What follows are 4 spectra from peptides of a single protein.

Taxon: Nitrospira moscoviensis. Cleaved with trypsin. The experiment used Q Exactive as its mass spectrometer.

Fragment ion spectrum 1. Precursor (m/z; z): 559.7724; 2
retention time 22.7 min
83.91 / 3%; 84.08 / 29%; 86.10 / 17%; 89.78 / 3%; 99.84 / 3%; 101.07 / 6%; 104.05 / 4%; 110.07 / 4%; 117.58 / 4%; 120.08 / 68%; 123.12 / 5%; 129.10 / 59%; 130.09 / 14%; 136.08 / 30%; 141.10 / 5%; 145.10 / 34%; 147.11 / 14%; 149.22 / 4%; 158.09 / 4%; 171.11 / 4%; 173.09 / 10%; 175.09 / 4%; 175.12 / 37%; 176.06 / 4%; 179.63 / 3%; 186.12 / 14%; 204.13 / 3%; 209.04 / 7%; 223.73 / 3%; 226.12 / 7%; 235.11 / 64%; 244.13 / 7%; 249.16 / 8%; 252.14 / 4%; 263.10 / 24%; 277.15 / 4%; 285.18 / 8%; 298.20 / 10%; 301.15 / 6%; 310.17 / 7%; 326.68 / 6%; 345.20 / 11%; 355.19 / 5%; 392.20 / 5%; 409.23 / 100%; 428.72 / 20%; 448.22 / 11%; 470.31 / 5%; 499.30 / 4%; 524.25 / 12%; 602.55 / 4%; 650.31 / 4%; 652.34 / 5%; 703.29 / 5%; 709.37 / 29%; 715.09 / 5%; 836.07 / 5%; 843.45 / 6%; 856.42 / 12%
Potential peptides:
1. DFFGKDPHR, probability 0.99
Fragment ions:
83.91 / 3% unknown; 84.08 / 29% imm. K-NH3; 86.10 / 17% unknown; 89.78 / 3% unknown; 99.84 / 3% unknown; 101.07 / 6% unknown; 104.05 / 4% unknown; 110.07 / 4% imm. H; 117.58 / 4% unknown; 120.08 / 68% imm. F; 123.12 / 5% unknown; 129.10 / 59% unknown; 130.09 / 14% unknown; 136.08 / 30% unknown; 141.10 / 5% unknown; 145.10 / 34% unknown; 147.11 / 14% unknown; 149.22 / 4% unknown; 158.09 / 4% y1-NH3; 171.11 / 4% unknown; 173.09 / 10% unknown; 175.09 / 4% unknown; 175.12 / 37% y1; 176.06 / 4% unknown; 179.63 / 3% unknown; 186.12 / 14% int GK; 204.13 / 3% unknown; 209.04 / 7% unknown; 223.73 / 3% unknown; 226.12 / 7% unknown; 235.11 / 64% a2; 244.13 / 7% int KD; 249.16 / 8% unknown; 252.14 / 4% unknown; 263.10 / 24% b2; 277.15 / 4% unknown; 285.18 / 8% unknown; 298.20 / 10% unknown; 301.15 / 6% int GKD; 310.17 / 7% unknown; 326.68 / 6% y5²⁺; 345.20 / 11% unknown; 355.19 / 5% y6²⁺; 392.20 / 5% y3-NH3; 409.23 / 100% y3; 428.72 / 20% y7²⁺; 448.22 / 11% int FGKD; 470.31 / 5% unknown; 499.30 / 4% unknown; 524.25 / 12% y4; 602.55 / 4% unknown; 650.31 / 4% unknown; 652.34 / 5% y5; 703.29 / 5% unknown; 709.37 / 29% y6; 715.09 / 5% unknown; 836.07 / 5% unknown; 843.45 / 6% unknown; 856.42 / 12% unknown

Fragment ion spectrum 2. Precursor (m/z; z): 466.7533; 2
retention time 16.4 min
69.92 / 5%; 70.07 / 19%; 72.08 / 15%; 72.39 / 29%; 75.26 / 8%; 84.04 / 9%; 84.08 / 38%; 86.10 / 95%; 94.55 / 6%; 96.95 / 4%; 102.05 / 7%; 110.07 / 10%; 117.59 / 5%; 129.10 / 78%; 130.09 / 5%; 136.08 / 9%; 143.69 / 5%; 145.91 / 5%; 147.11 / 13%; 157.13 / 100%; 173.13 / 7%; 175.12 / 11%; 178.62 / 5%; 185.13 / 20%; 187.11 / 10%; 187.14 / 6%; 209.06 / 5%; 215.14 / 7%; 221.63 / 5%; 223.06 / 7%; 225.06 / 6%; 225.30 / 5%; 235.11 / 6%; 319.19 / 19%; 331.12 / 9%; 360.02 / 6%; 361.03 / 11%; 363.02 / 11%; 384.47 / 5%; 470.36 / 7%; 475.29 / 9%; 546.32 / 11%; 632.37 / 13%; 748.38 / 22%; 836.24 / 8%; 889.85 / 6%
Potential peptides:
1. ALSDAGVTAK, probability 0.99
Fragment ions:
69.92 / 5% unknown; 70.07 / 19% unknown; 72.08 / 15% imm. V; 72.39 / 29% unknown; 75.26 / 8% unknown; 84.04 / 9% unknown; 84.08 / 38% imm. K-NH3; 86.10 / 95% imm. L/I; 94.55 / 6% unknown; 96.95 / 4% unknown; 102.05 / 7% unknown; 110.07 / 10% unknown; 117.59 / 5% unknown; 129.10 / 78% y1-H2O; 130.09 / 5% y1-NH3; 136.08 / 9% unknown; 143.69 / 5% unknown; 145.91 / 5% unknown; 147.11 / 13% y1; 157.13 / 100% a2; 173.13 / 7% unknown; 175.12 / 11% unknown; 178.62 / 5% unknown; 185.13 / 20% b2; 187.11 / 10% unknown; 187.14 / 6% unknown; 209.06 / 5% unknown; 215.14 / 7% unknown; 221.63 / 5% unknown; 223.06 / 7% unknown; 225.06 / 6% unknown; 225.30 / 5% unknown; 235.11 / 6% unknown; 319.19 / 19% y3; 331.12 / 9% int SDAG; 360.02 / 6% unknown; 361.03 / 11% unknown; 363.02 / 11% unknown; 384.47 / 5% unknown; 470.36 / 7% unknown; 475.29 / 9% y5; 546.32 / 11% y6; 632.37 / 13% unknown; 748.38 / 22% y8; 836.24 / 8% unknown; 889.85 / 6% unknown

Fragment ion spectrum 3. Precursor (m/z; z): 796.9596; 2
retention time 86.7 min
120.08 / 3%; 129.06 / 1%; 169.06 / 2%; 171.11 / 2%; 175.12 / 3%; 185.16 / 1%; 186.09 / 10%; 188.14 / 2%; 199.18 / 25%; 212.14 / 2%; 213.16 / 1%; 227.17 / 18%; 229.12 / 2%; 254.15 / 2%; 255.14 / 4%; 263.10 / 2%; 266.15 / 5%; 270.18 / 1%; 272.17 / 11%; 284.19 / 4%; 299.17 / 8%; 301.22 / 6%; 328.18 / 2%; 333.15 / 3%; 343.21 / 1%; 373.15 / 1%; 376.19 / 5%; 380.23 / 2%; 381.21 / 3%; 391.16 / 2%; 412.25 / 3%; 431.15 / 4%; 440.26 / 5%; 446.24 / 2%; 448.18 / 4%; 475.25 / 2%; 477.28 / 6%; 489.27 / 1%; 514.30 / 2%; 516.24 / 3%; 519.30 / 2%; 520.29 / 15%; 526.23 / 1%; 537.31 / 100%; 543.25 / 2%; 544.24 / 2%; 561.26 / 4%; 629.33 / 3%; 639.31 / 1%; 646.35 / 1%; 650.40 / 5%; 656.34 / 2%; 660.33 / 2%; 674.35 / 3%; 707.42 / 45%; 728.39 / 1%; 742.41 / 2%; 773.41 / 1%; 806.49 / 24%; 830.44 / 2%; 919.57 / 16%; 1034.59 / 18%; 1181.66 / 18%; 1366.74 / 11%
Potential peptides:
1. LLGQFDLVGIPPAPR, probability 0.99
Fragment ions:
120.08 / 3% imm. F; 129.06 / 1% unknown; 169.06 / 2% unknown; 171.11 / 2% int LG; 175.12 / 3% y1; 185.16 / 1% int LV-CO; 186.09 / 10% int GQ; 188.14 / 2% unknown; 199.18 / 25% a2; 212.14 / 2% unknown; 213.16 / 1% int LV; 227.17 / 18% b2; 229.12 / 2% int DL; 254.15 / 2% unknown; 255.14 / 4% y2-NH3; 263.10 / 2% int FD; 266.15 / 5% int PPA; 270.18 / 1% int LVG; 272.17 / 11% y2; 284.19 / 4% b3; 299.17 / 8% int LGQ; 301.22 / 6% unknown; 328.18 / 2% int DLV; 333.15 / 3% int GQF; 343.21 / 1% y3; 373.15 / 1% unknown; 376.19 / 5% int FDL; 380.23 / 2% unknown; 381.21 / 3% unknown; 391.16 / 2% int QFD; 412.25 / 3% b4; 431.15 / 4% unknown; 440.26 / 5% y4; 446.24 / 2% int LGQF; 448.18 / 4% int GQFD; 475.25 / 2% int FDLV; 477.28 / 6% unknown; 489.27 / 1% unknown; 514.30 / 2% unknown; 516.24 / 3% unknown; 519.30 / 2% unknown; 520.29 / 15% y5-NH3; 526.23 / 1% unknown; 537.31 / 100% y5; 543.25 / 2% unknown; 544.24 / 2% unknown; 561.26 / 4% unknown; 629.33 / 3% unknown; 639.31 / 1% unknown; 646.35 / 1% y12-H2O²⁺; 650.40 / 5% y6; 656.34 / 2% b6-H2O; 660.33 / 2% unknown; 674.35 / 3% b6; 707.42 / 45% y7; 728.39 / 1% unknown; 742.41 / 2% unknown; 773.41 / 1% unknown; 806.49 / 24% y8; 830.44 / 2% unknown; 919.57 / 16% y9; 1034.59 / 18% y10; 1181.66 / 18% y11; 1366.74 / 11% y13

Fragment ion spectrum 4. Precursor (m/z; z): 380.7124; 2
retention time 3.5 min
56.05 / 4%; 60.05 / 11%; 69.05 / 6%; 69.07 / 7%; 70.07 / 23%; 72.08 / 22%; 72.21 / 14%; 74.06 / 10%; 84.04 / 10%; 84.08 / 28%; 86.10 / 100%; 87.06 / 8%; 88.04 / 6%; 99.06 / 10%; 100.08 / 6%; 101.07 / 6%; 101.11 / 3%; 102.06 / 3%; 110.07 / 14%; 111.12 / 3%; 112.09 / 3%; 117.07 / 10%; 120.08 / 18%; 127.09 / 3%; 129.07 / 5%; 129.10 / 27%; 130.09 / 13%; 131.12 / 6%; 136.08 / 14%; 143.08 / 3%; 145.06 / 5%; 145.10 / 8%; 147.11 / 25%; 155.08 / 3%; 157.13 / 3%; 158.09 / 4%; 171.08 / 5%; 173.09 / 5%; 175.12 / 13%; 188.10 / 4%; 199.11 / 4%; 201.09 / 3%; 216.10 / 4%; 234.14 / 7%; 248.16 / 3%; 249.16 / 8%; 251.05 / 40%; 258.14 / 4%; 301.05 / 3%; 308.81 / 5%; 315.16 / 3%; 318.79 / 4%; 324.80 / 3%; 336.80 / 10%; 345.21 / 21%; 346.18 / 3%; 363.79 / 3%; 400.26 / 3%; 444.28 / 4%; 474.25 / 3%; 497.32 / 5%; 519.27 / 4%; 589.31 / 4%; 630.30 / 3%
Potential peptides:
1. NTTVPTK, probability 0.98
Fragment ions:
56.05 / 4% unknown; 60.05 / 11% unknown; 69.05 / 6% unknown; 69.07 / 7% unknown; 70.07 / 23% imm. P; 72.08 / 22% imm. V; 72.21 / 14% unknown; 74.06 / 10% imm. T; 84.04 / 10% unknown; 84.08 / 28% imm. K-NH3; 86.10 / 100% unknown; 87.06 / 8% a1; 88.04 / 6% unknown; 99.06 / 10% unknown; 100.08 / 6% unknown; 101.07 / 6% unknown; 101.11 / 3% imm. K; 102.06 / 3% unknown; 110.07 / 14% unknown; 111.12 / 3% unknown; 112.09 / 3% unknown; 117.07 / 10% unknown; 120.08 / 18% unknown; 127.09 / 3% unknown; 129.07 / 5% unknown; 129.10 / 27% y1-H2O; 130.09 / 13% y1-NH3; 131.12 / 6% unknown; 136.08 / 14% unknown; 143.08 / 3% unknown; 145.06 / 5% unknown; 145.10 / 8% unknown; 147.11 / 25% y1; 155.08 / 3% unknown; 157.13 / 3% unknown; 158.09 / 4% unknown; 171.08 / 5% unknown; 173.09 / 5% unknown; 175.12 / 13% unknown; 188.10 / 4% a2; 199.11 / 4% unknown; 201.09 / 3% unknown; 216.10 / 4% b2; 234.14 / 7% unknown; 248.16 / 3% y2; 249.16 / 8% unknown; 251.05 / 40% unknown; 258.14 / 4% unknown; 301.05 / 3% unknown; 308.81 / 5% unknown; 315.16 / 3% unknown; 318.79 / 4% unknown; 324.80 / 3% unknown; 336.80 / 10% unknown; 345.21 / 21% y3; 346.18 / 3% unknown; 363.79 / 3% unknown; 400.26 / 3% unknown; 444.28 / 4% y4; 474.25 / 3% unknown; 497.32 / 5% unknown; 519.27 / 4% unknown; 589.31 / 4% unknown; 630.30 / 3% unknown

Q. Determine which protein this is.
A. Chaperone protein DnaK (dnaK, A0A0K2GDF1).

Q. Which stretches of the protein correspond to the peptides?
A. ALSDAGVTAK (318-327), DFFGKDPHR (350-358), NTTVPTK (410-416), LLGQFDLVGIPPAPR (448-462).

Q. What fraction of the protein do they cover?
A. The sequence coverage is 41 of 639 residues, equal to 6%.